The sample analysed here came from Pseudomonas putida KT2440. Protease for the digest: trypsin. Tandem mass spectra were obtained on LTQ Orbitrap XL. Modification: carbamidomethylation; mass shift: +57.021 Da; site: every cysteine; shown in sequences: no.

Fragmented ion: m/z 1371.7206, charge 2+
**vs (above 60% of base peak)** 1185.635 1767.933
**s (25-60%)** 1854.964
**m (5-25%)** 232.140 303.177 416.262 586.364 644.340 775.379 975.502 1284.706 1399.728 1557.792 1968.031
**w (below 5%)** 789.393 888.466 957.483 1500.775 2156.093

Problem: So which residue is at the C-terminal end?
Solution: R (arginine).

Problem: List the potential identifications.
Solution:
#1 VVVTGMGMLSPLGTDVPSTWQGILAGR: 0.99

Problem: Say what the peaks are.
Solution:
232.140,y(2)
303.177,y(3)
416.262,y(4)
586.364,y(6)
644.340,b(7)
775.379,b(8)
888.466,b(9)
957.483,b(10)-H2O
975.502,b(10)
1185.635,b(12)
1284.706,y(12)
1399.728,y(13)
1500.775,y(14)
1557.792,b(16)
1767.933,y(17)
1854.964,y(18)
1968.031,y(19)
2156.093,y(21)

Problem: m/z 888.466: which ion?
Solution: You are looking at b(9) at m/z 888.466, which corresponds to the first 9 residues (VVVTGMGML), charge 1+.

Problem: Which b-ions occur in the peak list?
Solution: b7, b8, b9, b10, b12 and b16.